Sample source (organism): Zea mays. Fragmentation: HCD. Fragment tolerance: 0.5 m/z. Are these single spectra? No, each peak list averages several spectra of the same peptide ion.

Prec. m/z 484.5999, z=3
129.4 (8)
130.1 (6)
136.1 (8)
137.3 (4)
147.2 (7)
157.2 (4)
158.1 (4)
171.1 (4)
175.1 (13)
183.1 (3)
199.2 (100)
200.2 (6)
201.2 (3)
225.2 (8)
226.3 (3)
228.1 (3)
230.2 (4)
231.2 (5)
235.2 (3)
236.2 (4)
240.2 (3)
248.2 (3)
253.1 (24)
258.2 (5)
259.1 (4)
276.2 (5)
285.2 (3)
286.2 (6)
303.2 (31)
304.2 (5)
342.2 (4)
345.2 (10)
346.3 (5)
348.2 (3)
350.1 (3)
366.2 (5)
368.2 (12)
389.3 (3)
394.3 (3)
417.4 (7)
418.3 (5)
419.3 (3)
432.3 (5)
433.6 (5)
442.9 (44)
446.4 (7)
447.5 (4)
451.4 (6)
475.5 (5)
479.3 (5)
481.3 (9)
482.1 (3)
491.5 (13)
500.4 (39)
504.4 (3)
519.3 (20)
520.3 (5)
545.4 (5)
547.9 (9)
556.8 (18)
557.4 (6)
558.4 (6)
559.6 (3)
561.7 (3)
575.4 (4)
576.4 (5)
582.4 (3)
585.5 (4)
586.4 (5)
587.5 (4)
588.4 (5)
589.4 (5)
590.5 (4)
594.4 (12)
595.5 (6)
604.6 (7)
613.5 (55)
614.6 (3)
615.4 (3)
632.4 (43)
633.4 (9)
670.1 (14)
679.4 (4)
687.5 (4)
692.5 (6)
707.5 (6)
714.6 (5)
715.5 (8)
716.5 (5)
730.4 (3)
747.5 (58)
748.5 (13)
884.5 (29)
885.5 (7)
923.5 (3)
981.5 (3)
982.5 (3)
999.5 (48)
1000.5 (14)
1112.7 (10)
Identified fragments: 175.1 is y1 | 303.2 is y2 | 432.3 is y3 | 519.3 is y4 | 632.4 is y5 | 747.5 is y6 | 884.5 is y7 | 442.9 is y7++ | 999.5 is y8 | 500.4 is y8++ | 1112.7 is y9 | 556.8 is y9++ | 613.5 is y10++ | 670.1 is y11++ | 575.4 is b10++ | 157.2 is y1-H2O | 286.2 is y2-NH3 | 615.4 is y5-NH3 | 491.5 is y8-H2O++ | 547.9 is y9-H2O++ | 199.2 is a2 | 520.3 is y4 M+1 | 633.4 is y5 M+1 | 748.5 is y6 M+1 | 885.5 is y7 M+1 | 1000.5 is y8 M+1
Sequence: IILIDHDLSEQR
Confidence: 99%
Bond coverage: 11 of 11
Order not shown by the fragments: none